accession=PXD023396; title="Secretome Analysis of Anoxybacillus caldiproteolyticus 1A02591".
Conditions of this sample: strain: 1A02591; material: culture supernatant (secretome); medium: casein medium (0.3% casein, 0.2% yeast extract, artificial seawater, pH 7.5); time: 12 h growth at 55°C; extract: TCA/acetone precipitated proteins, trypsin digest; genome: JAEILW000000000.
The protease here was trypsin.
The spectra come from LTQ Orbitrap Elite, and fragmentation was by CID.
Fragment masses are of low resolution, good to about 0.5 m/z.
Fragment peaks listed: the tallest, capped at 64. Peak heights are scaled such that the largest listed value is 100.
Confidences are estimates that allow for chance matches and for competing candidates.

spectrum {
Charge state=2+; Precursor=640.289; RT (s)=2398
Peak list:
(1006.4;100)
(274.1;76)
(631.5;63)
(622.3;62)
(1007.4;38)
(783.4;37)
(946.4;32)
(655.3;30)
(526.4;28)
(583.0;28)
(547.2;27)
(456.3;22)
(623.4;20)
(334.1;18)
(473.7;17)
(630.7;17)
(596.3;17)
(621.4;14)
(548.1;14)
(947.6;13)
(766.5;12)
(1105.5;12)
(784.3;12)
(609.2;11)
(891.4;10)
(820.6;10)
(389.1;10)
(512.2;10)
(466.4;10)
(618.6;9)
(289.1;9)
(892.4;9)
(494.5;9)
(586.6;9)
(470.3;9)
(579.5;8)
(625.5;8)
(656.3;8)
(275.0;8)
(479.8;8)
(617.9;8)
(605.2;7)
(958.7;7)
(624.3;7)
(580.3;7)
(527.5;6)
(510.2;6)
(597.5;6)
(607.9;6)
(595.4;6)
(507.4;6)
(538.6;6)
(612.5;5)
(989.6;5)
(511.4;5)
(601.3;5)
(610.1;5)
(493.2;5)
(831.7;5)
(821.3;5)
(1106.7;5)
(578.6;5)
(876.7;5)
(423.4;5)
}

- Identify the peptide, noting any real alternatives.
  DAFYQEHDVR, 99%

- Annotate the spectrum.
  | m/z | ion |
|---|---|
| 274.1 | y2 |
| 334.1 | b3 |
| 389.1 | y3 |
| 473.7 | y7++ |
| 526.4 | y4 |
| 527.5 | y4 M+1 |
| 547.2 | y8++ |
| 583.0 | y9++ |
| 631.5 | parent-H2O++ |
| 655.3 | y5 |
| 656.3 | y5 M+1 |
| 783.4 | y6 |
| 784.3 | y6 M+1 |
| 891.4 | b7 |
| 946.4 | y7 |
| 947.6 | y7 M+1 |
| 1006.4 | b8 |
| 1007.4 | b8 M+1 |
| 1105.5 | b9 |
| 1106.7 | b9 M+1 |

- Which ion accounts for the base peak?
  The ion at m/z 1006.4 is b8, corresponding to the first 8 residues (DAFYQEHD), charge 1+.

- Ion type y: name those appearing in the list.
  y2, y3, y4, y5, y6, y7, y8 and y9.